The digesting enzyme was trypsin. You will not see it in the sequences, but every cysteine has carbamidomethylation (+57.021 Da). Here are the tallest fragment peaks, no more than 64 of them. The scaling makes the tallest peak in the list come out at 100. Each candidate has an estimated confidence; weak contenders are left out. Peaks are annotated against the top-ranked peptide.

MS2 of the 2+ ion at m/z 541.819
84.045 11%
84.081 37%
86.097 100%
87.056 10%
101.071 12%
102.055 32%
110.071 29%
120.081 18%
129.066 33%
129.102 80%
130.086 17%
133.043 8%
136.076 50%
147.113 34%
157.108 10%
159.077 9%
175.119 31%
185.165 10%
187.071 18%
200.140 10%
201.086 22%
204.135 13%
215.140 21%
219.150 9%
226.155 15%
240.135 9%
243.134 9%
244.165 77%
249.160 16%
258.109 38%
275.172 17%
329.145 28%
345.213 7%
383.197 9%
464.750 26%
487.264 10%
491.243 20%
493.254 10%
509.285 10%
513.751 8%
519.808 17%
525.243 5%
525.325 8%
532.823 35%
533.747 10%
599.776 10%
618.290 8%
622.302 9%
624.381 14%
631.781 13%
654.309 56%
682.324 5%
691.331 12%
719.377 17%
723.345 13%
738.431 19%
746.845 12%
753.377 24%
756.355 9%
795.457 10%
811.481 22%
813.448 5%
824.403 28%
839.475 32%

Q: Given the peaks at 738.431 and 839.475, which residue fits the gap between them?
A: Observed 101.044, residue mass 101.048, matched to threonine (T).

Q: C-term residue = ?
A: K = lysine.

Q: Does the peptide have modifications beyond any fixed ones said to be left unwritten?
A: None to report.

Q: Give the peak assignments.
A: y1 at 147.11 | y2 at 244.17 | y3 at 345.21 | y8 at 813.45 | b6 at 624.38 | b7 at 738.43 | b8 at 839.48 | y1-H2O at 129.10 | y1-NH3 at 130.09 | y2-H2O at 226.16 | a8 at 811.48 | precursor-H2O++ at 532.82 | K-NH3 immonium at 84.08 | L/I immonium at 86.10 | N immonium at 87.06

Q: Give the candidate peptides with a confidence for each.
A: RLPSAVNTPK (0.99)

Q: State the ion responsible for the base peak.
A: For m/z 86.097, the assignment is L/I immonium: the immonium ion of leucine or isoleucine.